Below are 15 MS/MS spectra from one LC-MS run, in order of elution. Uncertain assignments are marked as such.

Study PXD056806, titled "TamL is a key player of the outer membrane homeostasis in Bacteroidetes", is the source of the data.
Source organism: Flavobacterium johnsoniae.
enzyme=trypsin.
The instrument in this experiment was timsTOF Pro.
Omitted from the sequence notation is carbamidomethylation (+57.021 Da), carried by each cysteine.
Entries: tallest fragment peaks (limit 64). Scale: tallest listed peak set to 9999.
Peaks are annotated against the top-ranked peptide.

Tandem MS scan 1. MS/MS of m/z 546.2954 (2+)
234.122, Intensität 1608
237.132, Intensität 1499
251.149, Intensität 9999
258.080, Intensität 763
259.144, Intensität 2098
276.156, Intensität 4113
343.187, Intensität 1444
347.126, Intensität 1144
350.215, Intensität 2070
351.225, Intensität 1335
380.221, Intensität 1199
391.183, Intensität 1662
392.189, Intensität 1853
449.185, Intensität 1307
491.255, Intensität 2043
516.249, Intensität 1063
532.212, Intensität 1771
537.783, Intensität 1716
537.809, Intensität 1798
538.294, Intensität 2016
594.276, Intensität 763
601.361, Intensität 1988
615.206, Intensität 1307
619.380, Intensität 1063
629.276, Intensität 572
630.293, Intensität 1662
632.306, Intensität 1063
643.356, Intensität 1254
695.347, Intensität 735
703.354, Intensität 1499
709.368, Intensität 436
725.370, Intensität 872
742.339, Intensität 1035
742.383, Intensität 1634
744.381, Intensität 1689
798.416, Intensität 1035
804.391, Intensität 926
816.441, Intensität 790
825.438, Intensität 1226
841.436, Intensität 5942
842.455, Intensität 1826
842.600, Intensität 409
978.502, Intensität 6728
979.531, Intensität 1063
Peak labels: 251.15: b2 | 978.50: y8 | 841.44: y7 | 276.16: y2 | 350.22: b3 | 537.78: prec-NH3++ | 391.18: y3 | 742.38: y6 | 798.42: b7-H2O | 816.44: b7
Best match: LHVLHTDEK - almost certain, 99%
Formula: C48H78N14O15
Theoretical neutral mass: 1090.5771 Da
Matched intensity: 45%
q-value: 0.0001

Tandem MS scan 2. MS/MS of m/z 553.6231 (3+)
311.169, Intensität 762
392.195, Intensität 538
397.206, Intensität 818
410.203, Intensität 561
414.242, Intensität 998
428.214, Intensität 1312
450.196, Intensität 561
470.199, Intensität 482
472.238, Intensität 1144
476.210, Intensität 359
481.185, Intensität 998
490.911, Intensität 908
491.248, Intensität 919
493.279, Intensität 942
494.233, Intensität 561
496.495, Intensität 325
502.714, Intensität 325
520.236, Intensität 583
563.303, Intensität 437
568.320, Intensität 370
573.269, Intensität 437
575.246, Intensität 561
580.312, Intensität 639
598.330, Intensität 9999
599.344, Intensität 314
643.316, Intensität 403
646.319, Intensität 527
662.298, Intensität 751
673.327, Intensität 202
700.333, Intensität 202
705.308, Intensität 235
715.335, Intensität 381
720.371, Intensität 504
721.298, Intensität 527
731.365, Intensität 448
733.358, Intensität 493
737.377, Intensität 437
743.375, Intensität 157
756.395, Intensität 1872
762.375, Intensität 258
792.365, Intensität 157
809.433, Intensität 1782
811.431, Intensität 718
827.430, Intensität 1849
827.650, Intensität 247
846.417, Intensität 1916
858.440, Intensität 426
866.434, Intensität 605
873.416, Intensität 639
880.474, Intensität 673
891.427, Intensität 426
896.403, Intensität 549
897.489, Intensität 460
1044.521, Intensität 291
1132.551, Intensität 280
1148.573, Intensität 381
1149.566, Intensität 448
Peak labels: 598.33: b7 | 756.40: y8 | 827.43: y9 | 809.43: y9-H2O | 428.21: internal PAATS | 414.24: y4 | 493.28: b6-H2O | 311.17: internal APAA | 880.47: y10-H2O | 580.31: b7-H2O | 1148.57: y12 | 1044.52: y11-NH3 | 743.38: b8-H2O
Best match: VAPAATSYAAGTPSPAAR - highly likely, 90%
Formula: C72H115N21O24
Theoretical neutral mass: 1657.8424 Da
Matched intensity: 48%
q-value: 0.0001

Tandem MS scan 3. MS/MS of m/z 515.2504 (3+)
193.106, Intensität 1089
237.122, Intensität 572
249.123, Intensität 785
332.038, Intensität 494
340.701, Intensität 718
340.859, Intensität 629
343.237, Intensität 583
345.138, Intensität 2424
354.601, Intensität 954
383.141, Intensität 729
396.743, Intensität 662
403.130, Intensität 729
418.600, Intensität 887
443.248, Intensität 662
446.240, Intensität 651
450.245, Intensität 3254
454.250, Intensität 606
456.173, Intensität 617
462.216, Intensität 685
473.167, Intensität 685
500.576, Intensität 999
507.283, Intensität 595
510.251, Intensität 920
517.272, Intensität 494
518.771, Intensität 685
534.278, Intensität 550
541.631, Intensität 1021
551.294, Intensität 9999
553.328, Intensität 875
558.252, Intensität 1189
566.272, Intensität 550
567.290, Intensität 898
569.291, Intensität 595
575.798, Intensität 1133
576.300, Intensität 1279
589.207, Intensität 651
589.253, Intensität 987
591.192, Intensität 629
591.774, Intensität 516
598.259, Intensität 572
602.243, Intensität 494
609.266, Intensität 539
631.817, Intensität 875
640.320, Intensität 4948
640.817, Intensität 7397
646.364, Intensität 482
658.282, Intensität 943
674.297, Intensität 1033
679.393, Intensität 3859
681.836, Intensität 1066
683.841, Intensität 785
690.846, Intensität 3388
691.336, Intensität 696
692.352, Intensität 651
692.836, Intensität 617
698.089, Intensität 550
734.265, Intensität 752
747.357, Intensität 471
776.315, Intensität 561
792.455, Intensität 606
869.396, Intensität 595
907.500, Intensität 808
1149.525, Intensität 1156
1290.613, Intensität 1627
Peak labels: 551.29: y5 | 640.82: y11++ 13C | 640.32: y11++ | 679.39: y6 | 690.85: y12++ | 450.25: y4 | 345.14: internal TEN | 576.30: y10++ 13C | 575.80: y10++ | 681.84: y12-H2O++ | 567.29: y10-NH3++ | 631.82: y11-NH3++ | 907.50: y8 | 249.12: internal TF | 734.27: b6-H2O | 518.77: y9++ | 396.74: y7++ | 454.25: y8++ | 343.24: internal IKT | 237.12: a2
Best match: YTENEDIKTFAGR - almost certain, 99%
Formula: C67H102N18O24
Theoretical neutral mass: 1542.7314 Da
Matched intensity: 59%
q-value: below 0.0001

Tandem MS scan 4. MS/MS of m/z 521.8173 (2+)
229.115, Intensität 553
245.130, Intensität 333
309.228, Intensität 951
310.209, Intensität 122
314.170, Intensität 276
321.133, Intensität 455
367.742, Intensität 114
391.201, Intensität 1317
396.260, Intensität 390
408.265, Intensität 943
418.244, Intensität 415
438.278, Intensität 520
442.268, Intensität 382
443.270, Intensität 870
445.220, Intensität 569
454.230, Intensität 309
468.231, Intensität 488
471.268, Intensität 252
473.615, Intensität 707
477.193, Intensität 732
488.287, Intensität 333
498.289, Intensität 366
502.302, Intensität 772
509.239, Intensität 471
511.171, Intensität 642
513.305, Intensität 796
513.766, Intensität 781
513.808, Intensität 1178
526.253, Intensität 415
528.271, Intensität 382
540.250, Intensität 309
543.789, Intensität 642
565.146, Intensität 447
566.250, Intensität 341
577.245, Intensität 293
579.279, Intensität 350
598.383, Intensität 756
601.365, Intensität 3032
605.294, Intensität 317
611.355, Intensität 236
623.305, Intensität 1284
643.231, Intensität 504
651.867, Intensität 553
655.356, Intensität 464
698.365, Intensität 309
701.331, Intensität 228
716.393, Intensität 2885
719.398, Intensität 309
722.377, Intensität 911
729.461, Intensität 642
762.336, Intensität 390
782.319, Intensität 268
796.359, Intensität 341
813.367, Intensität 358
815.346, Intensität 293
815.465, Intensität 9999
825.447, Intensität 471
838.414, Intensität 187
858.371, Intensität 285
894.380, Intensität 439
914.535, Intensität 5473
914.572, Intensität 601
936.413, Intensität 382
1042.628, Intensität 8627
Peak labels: 815.47: y7 | 1042.63: prec | 914.54: y8 | 601.37: y5 | 716.39: y6 | 309.23: b3-H2O | 513.31: prec-NH3++ | 442.27: b4 | 488.29: y4 | 314.17: internal VVD | 310.21: b3-NH3
Best match: KVVDLALER - almost certain, 99%
Formula: C46H83N13O14
Theoretical neutral mass: 1041.6182 Da
Matched intensity: 55%
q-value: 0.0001

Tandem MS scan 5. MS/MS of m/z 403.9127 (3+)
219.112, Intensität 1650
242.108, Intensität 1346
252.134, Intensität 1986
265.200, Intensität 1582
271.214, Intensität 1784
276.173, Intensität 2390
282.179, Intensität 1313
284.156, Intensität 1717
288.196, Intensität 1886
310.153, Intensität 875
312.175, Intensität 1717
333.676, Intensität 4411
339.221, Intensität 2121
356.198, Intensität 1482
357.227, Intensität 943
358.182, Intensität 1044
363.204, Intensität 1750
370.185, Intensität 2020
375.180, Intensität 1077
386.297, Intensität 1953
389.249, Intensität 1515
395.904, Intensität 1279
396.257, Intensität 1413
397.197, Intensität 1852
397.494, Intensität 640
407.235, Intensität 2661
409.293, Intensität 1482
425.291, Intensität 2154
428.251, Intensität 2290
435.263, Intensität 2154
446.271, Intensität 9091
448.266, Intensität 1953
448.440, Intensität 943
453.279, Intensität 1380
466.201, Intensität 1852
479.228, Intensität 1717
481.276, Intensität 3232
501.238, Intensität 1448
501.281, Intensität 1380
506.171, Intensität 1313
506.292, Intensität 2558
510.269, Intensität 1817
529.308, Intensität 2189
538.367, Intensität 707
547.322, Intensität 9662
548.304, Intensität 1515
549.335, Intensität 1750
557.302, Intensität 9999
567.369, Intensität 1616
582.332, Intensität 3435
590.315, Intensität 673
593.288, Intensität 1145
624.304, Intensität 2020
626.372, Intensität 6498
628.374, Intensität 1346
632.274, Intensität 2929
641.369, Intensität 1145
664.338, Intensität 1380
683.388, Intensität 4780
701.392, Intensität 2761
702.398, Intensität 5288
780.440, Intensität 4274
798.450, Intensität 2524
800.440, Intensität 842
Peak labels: 547.32: y5 | 446.27: y4 | 683.39: y7-H2O | 780.44: y8-H2O | 701.39: y7 | 798.45: y8 | 529.31: y5-H2O | 252.13: internal PGP | 271.21: a3 | 549.34: b6-NH3 | 389.25: y3 | 396.26: internal KGIP | 282.18: b3-NH3
Best match: IKGIPGPTGTIR - highly likely, 90%
Formula: C54H96N16O15
Theoretical neutral mass: 1208.7241 Da
Matched intensity: 30%
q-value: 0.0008

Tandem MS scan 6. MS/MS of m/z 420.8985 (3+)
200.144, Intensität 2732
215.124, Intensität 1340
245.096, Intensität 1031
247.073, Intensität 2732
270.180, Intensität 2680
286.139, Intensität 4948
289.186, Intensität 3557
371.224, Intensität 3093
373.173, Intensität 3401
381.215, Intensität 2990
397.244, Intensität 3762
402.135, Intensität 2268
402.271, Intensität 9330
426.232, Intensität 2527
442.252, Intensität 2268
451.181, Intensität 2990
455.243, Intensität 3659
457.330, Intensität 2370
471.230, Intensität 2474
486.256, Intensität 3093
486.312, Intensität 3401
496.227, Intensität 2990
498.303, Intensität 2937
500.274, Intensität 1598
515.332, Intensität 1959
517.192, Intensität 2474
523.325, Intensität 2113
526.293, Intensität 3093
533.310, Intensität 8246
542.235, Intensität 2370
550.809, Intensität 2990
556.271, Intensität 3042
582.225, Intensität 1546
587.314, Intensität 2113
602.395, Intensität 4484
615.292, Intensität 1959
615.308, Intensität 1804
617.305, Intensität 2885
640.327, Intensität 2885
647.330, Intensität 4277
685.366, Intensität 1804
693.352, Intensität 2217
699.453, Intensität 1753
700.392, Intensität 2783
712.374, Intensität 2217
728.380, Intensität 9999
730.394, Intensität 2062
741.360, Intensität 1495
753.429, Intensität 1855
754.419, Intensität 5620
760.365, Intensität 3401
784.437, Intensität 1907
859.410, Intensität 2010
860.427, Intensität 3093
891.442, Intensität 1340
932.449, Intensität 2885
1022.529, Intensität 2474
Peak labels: 728.38: b6 | 402.27: y4 | 533.31: y5 | 289.19: y3 | 760.37: y7-NH3 | 371.22: b3 | 859.41: b7
Best match: LKELEDMIAAK - highly likely, 90%
Formula: C55H97N13O18S
Theoretical neutral mass: 1259.6795 Da
Matched intensity: 23%
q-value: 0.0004

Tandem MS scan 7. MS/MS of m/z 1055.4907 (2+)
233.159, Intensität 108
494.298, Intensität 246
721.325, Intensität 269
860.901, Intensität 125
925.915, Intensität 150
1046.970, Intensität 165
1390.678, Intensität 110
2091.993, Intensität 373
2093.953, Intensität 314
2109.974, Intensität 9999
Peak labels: 2109.97: prec | 494.30: y4 | 1046.97: prec-NH3++ | 1390.68: y12
Best match: IFDDAGTENQDTTAHSFLK - about even, 60%; another sequence or form - about even, 40%

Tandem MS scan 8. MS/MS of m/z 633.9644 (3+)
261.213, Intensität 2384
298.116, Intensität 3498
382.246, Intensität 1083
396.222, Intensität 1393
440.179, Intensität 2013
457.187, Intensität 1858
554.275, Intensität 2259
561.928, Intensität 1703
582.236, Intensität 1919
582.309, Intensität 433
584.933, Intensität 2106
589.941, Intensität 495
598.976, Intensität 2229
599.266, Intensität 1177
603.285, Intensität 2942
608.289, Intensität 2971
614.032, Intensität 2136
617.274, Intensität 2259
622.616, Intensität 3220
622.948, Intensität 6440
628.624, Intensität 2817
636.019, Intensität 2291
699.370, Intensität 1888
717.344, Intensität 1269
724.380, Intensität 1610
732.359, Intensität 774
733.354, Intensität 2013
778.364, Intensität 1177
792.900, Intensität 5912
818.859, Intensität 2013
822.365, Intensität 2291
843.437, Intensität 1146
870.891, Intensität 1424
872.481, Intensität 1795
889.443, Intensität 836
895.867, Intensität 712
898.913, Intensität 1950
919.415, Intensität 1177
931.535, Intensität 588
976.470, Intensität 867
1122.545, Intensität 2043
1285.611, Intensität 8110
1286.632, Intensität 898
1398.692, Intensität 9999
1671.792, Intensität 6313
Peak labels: 1398.69: y12 | 1285.61: y11 | 1671.79: y14 | 792.90: y13++ | 298.12: b3-H2O | 1122.55: y10 | 778.36: b6 | 843.44: y8-NH3 | 732.36: y7
Best match: NNSWLYFDKGVNEGEK - highly likely, 90%
Formula: C85H122N22O28
Theoretical neutral mass: 1898.8799 Da
Matched intensity: 37%
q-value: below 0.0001

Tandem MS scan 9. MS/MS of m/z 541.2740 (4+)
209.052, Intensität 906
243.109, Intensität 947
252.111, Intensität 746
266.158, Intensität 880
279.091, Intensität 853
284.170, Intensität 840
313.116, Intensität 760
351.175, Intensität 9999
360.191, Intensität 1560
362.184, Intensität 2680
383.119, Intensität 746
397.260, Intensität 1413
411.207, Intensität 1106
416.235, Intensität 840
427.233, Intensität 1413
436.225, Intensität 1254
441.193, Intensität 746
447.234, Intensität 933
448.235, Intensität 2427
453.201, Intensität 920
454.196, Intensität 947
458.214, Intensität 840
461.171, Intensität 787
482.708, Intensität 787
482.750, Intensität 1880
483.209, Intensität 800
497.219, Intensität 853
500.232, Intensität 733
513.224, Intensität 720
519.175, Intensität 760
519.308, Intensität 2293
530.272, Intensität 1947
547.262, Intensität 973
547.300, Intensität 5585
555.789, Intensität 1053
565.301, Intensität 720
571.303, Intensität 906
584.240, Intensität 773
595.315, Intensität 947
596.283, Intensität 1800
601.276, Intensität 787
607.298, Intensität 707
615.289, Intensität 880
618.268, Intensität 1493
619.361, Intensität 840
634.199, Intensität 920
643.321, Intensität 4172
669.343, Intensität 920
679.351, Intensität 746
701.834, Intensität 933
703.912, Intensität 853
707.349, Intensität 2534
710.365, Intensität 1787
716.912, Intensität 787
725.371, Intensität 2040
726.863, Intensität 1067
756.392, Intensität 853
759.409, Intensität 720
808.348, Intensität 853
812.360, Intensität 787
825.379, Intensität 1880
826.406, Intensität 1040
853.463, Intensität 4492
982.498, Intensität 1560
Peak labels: 351.18: b3 | 547.30: b5 | 853.46: y7 | 643.32: y5 | 707.35: internal PLMDIH | 448.24: b4 | 530.27: b5-NH3 | 482.75: y8-H2O++ | 825.38: b7 | 710.37: b6 | 360.19: internal PVY | 982.50: y8 | 397.26: y3 | 427.23: y7++ | 726.86: y12++ | 555.79: y9++ | 547.26: y9-NH3++ | 243.11: internal NQ | 669.34: y11++ | 497.22: internal MDIH | 756.39: y6 | 808.35: b7-NH3 | 284.17: y2 | 252.11: b2
Best match: NHVPVYDLNQEPLMDIHK - almost certain, 99%
Formula: C96H148N26O29S
Theoretical neutral mass: 2161.0626 Da
Matched intensity: 56%
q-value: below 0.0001

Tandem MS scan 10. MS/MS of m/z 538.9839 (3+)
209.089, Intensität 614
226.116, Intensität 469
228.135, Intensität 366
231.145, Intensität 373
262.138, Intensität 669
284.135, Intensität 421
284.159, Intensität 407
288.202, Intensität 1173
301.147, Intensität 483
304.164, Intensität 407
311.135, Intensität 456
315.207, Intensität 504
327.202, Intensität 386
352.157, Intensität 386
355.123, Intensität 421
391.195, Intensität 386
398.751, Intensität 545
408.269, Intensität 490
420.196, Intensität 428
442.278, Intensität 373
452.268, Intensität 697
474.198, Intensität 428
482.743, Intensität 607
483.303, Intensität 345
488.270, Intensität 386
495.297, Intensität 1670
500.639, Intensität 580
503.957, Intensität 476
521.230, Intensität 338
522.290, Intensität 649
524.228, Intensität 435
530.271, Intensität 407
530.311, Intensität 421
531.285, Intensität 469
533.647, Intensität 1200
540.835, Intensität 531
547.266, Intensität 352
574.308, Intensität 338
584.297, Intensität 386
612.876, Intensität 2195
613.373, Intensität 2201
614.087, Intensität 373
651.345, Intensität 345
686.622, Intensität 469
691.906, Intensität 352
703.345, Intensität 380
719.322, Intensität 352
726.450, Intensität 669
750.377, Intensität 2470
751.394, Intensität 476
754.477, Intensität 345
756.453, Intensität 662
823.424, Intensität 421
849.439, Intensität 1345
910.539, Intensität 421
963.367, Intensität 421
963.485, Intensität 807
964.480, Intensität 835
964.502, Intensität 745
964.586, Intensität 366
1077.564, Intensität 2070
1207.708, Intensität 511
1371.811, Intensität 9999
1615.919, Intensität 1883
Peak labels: 1371.81: y12 | 613.37: y11++ 13C | 612.88: y11++ | 288.20: y2 | 726.45: y6 | 500.64: y13+++ | 1207.71: y11-NH3 | 315.21: y5++ | 226.12: b2-H2O | 391.20: b3 | 442.28: internal SVVR | 964.59: y8-NH3
Best match: DKFGSVVRPVLELR - highly likely, 90%
Formula: C73H123N21O20
Theoretical neutral mass: 1613.9253 Da
Matched intensity: 38%
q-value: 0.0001
Likely co-fragmented peptide: LNVNNLFDK, charge 2, m/z 538.79; its peaks: 228.14: b2 | 262.14: y2 | 327.20: b3 | 522.29: y4 | 750.38: y6 | 963.49: y8

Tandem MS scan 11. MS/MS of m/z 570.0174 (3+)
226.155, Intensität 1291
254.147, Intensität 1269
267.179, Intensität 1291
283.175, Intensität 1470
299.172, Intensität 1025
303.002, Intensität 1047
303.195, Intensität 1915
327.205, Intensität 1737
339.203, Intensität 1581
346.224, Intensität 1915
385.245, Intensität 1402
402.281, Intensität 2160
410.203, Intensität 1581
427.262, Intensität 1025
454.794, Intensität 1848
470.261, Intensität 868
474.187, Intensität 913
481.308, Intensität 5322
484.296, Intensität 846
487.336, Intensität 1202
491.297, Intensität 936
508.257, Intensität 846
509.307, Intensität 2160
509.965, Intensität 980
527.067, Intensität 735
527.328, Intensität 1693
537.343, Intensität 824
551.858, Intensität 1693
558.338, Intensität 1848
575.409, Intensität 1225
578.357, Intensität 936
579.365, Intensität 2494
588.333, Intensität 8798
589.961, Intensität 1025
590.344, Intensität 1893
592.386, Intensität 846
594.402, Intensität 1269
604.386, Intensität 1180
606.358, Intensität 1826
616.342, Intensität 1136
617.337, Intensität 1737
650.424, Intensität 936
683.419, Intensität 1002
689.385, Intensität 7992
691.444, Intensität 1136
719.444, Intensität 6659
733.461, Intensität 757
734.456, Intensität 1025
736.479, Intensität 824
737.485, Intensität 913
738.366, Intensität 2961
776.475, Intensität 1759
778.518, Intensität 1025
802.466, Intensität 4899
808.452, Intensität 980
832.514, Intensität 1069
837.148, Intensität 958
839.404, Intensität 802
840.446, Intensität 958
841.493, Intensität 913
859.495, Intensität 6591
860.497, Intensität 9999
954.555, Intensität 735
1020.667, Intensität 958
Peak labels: 588.33: y6 | 689.39: y7 | 719.44: b7-NH3 | 859.50: y9 | 802.47: y8 | 509.31: b5-NH3 | 303.20: b6-H2O++ | 606.36: b6-NH3 | 327.21: y3-H2O | 527.33: y16+++ | 551.86: b11-H2O++ | 385.25: internal IGLT | 226.16: y2-H2O | 832.51: b8-NH3 | 299.17: b3 | 427.26: b4 | 841.49: y9-H2O | 736.48: b7 | 954.56: y10-H2O
Best match: QLGKVPIIGLTATATPK - highly likely, 90%
Formula: C78H138N20O22
Theoretical neutral mass: 1707.0295 Da
Matched intensity: 44%
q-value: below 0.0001

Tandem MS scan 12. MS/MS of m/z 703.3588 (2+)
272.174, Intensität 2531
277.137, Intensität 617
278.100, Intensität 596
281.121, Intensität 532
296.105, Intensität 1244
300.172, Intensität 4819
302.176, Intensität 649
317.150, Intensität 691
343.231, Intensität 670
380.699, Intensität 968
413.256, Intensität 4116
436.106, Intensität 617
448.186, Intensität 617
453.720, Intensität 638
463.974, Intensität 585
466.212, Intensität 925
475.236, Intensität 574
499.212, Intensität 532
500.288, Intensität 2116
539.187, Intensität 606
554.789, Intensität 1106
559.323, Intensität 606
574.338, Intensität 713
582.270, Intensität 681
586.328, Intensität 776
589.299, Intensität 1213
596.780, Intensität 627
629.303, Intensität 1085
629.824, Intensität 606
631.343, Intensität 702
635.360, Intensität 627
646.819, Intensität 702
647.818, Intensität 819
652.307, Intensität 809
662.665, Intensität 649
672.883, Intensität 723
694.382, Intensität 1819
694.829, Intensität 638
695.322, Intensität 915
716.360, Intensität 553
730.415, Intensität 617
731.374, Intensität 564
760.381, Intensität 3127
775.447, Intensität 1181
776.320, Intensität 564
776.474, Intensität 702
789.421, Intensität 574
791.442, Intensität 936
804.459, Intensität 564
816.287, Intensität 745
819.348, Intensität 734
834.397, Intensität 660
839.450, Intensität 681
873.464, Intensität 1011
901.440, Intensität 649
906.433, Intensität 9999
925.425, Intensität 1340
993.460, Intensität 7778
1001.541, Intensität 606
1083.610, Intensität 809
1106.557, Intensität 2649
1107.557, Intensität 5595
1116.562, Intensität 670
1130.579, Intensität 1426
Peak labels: 906.43: y8 | 993.46: y9 | 300.17: b2 | 413.26: b3 | 1106.56: y10 | 272.17: a2 | 500.29: b4 | 589.30: y5 | 646.82: y11++ | 453.72: y8++
Best match: IWISPGYGLEDR - almost certain, 99%
Formula: C65H96N16O19
Theoretical neutral mass: 1404.7038 Da
Matched intensity: 43%
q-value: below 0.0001

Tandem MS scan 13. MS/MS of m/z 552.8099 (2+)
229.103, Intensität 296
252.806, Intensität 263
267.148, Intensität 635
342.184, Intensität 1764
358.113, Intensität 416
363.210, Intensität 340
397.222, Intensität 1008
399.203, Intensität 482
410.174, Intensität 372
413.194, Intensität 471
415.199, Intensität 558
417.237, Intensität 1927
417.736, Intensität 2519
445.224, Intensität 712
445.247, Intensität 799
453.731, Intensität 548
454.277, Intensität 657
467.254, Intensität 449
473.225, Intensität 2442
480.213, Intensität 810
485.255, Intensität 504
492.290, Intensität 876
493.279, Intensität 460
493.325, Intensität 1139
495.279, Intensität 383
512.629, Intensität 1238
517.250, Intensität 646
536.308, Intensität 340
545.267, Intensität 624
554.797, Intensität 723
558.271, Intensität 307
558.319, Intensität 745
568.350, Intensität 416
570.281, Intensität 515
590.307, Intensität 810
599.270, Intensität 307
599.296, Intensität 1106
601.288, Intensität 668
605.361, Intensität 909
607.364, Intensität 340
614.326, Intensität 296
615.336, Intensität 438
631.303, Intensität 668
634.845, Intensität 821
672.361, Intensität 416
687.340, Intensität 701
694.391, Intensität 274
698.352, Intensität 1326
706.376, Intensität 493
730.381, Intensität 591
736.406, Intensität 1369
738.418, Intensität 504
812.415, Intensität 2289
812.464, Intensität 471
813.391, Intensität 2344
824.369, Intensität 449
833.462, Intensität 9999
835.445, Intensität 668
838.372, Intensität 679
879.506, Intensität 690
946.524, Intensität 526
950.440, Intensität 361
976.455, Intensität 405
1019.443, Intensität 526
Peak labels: 833.46: y7 | 473.23: internal PMIM | 417.24: y7++ | 342.18: internal IPM | 736.41: y6 | 605.36: y5 | 492.29: y4
Best match: SAIPMIMITK - highly likely, 90%
Formula: C49H89N11O13S2
Theoretical neutral mass: 1103.6083 Da
Matched intensity: 33%
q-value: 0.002

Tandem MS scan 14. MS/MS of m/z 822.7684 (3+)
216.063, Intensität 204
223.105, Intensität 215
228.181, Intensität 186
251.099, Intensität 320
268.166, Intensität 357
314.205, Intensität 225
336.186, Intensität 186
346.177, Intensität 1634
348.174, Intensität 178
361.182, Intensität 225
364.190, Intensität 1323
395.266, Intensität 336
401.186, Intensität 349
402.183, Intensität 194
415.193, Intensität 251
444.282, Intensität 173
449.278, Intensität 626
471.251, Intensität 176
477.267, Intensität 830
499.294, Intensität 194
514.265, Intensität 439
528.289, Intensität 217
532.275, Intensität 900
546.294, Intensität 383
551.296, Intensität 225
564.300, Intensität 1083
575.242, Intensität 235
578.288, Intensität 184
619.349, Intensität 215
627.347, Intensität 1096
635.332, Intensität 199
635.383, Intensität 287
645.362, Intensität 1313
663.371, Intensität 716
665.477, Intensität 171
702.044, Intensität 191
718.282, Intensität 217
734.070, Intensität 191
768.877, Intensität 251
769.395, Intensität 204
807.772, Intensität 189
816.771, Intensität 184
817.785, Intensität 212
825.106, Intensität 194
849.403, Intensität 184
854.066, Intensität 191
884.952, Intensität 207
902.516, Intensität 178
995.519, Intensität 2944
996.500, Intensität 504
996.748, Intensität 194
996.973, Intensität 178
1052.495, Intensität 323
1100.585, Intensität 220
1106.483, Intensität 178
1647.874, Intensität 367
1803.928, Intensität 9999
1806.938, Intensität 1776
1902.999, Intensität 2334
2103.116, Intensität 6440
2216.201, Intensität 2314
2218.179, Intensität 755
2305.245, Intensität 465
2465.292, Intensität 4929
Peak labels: 1803.93: y18 | 2103.12: y21 | 995.52: y20++ | 1903.00: y19 | 2216.20: y22 | 346.18: b3-H2O | 364.19: b3 | 645.36: b6-H2O | 564.30: b5 | 477.27: b4 | 663.37: b6 | 449.28: a4 | 546.29: y5 | 268.17: internal PVA | 251.10: b2 | 768.88: y15++ | 1100.59: y11 | 223.11: a2 | 336.19: a3 | 816.77: prec-H2O+++
Best match: YSILSVPVASTFTPSKGNAQGVDK - highly likely, 90%
Formula: C110H176N28O36
Theoretical neutral mass: 2465.2802 Da
Matched intensity: 64%
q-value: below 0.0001

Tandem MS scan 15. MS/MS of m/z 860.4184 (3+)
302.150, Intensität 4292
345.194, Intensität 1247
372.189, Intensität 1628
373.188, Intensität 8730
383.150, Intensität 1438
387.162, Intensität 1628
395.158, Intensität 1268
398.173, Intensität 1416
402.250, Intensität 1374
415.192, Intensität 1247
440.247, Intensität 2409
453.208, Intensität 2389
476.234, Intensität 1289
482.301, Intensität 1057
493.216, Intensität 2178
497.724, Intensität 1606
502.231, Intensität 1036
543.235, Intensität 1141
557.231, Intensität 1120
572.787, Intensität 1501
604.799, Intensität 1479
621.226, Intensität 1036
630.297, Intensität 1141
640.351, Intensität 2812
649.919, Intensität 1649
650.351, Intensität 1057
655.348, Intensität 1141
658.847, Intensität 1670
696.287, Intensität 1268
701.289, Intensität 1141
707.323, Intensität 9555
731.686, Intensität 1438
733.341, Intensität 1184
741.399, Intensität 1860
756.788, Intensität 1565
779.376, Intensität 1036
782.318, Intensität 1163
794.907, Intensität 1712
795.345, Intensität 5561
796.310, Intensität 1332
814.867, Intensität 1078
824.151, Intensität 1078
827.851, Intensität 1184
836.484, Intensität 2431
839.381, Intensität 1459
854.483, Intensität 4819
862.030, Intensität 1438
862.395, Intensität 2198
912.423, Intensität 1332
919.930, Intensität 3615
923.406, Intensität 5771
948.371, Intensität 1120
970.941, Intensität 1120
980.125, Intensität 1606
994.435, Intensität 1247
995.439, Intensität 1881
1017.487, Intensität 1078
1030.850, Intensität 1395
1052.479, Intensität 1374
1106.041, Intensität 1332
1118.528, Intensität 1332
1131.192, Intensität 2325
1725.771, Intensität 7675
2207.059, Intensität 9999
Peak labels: 2207.06: y22 | 373.19: b4 | 1725.77: y17 | 923.41: y8 | 795.35: y7 | 854.48: b9 | 302.15: b3 | 919.93: y18++ | 640.35: b7 | 836.48: b9-H2O | 493.22: y4 | 741.40: b8 | 372.19: internal AAQT | 497.72: y9++ | 398.17: y7++ | 415.19: internal AQTN | 994.44: y9 | 630.30: y6-CH4SO | 814.87: y16++ | 482.30: internal PGITL
Best match: GMLAPGITLPGSFGQSAAQTNSGNM(+15.99)R - highly likely, 90%
Formula: C107H175N33O37S2
Theoretical neutral mass: 2578.2268 Da
Matched intensity: 50%
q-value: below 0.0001